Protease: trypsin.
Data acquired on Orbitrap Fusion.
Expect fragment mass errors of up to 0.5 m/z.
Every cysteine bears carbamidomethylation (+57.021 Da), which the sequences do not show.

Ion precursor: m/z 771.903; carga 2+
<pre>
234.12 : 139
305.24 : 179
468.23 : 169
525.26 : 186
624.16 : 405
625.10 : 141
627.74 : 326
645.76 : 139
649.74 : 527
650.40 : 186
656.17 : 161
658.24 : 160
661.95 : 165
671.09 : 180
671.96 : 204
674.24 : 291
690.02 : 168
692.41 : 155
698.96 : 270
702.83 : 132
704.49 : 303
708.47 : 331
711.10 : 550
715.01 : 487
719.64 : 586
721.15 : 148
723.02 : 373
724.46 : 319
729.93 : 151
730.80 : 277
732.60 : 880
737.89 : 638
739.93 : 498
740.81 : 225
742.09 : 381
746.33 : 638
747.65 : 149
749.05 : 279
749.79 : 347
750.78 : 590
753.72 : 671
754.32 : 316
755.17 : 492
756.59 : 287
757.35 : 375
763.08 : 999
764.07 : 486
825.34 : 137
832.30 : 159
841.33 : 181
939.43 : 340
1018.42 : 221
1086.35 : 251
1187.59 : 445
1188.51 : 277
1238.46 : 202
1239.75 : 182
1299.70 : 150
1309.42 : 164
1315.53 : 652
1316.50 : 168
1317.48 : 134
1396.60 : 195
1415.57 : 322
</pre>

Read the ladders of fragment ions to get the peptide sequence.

The precursor is at m/z 771.903, its charge is 2+, and its neutral mass is 1541.791 Da.

y series, read from the C-terminus, beginning at water plus a proton (19.018):
y2 234.12: +215.10 = perhaps K/Q + S, or N + T (order unknown)
y3 305.24: +71.12 = A
y4 468.23: +162.99 = Y
y5 525.26: +57.03 = G
y6 624.16: +98.90 = V
y7 711.10: +86.94 = S
y8 825.34: +114.24 = N
y9 939.43: +114.09 = N
y10 1086.35: +146.92 = F
y11 1187.59: +101.24 = T
y12 1315.53: +127.94 = K/Q
How far from the last y ion to MH+? 227.27 = perhaps A + R, or K/Q + V, or L/I + N (order unknown)

b series, N-terminal end first, starting from the mass of a proton (1.007):
b 832.30: +831.29 = a gap (residues unknown)
b 1018.42: +186.12 = perhaps W, or A + D, or E + G, or S + V (order unknown)
b 1238.46: +220.04 = perhaps G + Y (order unknown)
b 1309.42: +70.96 = A
b 1396.60: +87.18 = S
Last b -> MH+ - H2O (whole peptide): 128.19 = K/Q

Putting the steps together: {227.27}(K/Q)TFNNSVGYAS(K/Q). This is not a full sequence.

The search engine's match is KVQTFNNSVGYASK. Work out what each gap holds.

227.27: KV, 227.163 by calculation
The whole peptide comes to 1541.784 Da, against 1541.791 measured.

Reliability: 99%
Identified fragments: {"y2": 234.12, "y3": 305.24, "y4": 468.23, "y5": 525.26, "y6": 624.16, "y6+i": 625.10, "y12^2": 658.24, "b13^2 or y13-H2O^2": 698.96, "y7": 711.10, "precursor-H2O^2": 763.08, "y8": 825.34, "b7": 832.30, "y9": 939.43, "b9": 1018.42, "y10": 1086.35, "y11": 1187.59, "y11+i": 1188.51, "b11": 1238.46, "b12": 1309.42, "y12": 1315.53, "y12+i": 1316.50, "b13": 1396.60}